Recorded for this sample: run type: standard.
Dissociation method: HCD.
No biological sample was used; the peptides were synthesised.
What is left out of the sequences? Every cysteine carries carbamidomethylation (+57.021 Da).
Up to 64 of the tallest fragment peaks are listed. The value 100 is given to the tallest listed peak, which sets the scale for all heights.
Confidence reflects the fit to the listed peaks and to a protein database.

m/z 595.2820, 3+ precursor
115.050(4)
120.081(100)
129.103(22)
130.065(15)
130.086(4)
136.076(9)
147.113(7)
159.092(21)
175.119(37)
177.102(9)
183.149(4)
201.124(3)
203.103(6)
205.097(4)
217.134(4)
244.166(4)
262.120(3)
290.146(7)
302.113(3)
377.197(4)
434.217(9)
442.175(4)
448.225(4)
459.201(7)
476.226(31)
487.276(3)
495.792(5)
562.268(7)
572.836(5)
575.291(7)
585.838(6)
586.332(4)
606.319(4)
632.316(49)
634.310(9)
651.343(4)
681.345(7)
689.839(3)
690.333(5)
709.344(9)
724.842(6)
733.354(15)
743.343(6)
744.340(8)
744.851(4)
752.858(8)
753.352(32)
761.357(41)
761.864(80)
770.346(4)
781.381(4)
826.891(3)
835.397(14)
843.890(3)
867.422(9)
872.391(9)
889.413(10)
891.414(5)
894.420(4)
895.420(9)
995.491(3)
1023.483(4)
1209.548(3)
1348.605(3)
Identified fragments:
  175.119 y1
  290.146 y2
  476.226 y3
  575.291 y4
  632.316 y5
  761.357 y6
  889.413 y7
  689.839 y10^2+
  733.354 y11^2+
  761.864 y12^2+
  835.397 y13^2+
  115.050 b2
  262.120 b3
  562.268 b6
  709.344 b7
  895.420 b8
  1023.483 b9
  1209.548 b11
  459.201 y3-NH3
  743.343 y6-H2O
  744.340 y6-NH3
  872.391 y7-NH3
  724.842 y11-NH3^2+
  752.858 y12-H2O^2+
  753.352 y12-NH3^2+
  826.891 y13-NH3^2+
  681.345 a7
  867.422 a8
  995.491 a9
  177.102 int GF-CO
  205.097 int GF
  302.113 int WD
  120.081 immonium F
  159.092 immonium W
Suggested sequence: GGFGSRFWQEGVWDR [secure, 99%]
PTMs: none
Calculated mass: 1782.8227 Da
Precursor mass error: +0.9 ppm
Precursor neutral mass: 1782.824 Da
Order taken from the database: none